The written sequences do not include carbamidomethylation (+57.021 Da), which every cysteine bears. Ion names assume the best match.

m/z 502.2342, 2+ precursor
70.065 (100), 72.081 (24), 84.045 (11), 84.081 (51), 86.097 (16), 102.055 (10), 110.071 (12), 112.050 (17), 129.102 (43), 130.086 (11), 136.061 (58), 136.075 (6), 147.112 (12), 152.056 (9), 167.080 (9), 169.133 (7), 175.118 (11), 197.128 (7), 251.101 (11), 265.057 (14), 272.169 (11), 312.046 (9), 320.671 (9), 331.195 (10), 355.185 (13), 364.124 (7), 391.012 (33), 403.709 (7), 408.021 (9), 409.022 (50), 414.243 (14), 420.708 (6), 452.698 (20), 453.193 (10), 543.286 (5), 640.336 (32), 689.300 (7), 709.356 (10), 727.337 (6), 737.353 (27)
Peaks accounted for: imm(P) (70.065) | imm(V) (72.081) | imm(E-H2O) (84.045) | imm(E) (102.055) | a2 (169.133) | y1 (175.118) | b2 (197.128) | y2 (272.169) | y6++ (320.671) | y7-H3PO4++ (355.185) | b3 (364.124) | y8-H3PO4++ (403.709) | y4 (414.243) | y8++ (452.698) | y5 (543.286) | y6 (640.336) | y7-H3PO4 (709.356)
Best hit: VPS[+79.9663]PEAAPR
Certainty: 99%
Also possible: none
Mods: phosphorylation on S3
Elemental formula: C40H67N12O16P
Theoretical neutral mass: 1002.4536 Da
Mass error: +0.3 ppm
Backbone bonds with an ion: 7 of 8
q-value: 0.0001
Stretches of unproven order: none

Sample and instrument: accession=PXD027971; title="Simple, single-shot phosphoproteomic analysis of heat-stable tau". Organisms in this study: Macaca mulatta and Rattus norvegicus. Peptides were produced with trypsin as the protease. The mass spectrometer used for acquisition was Q Exactive.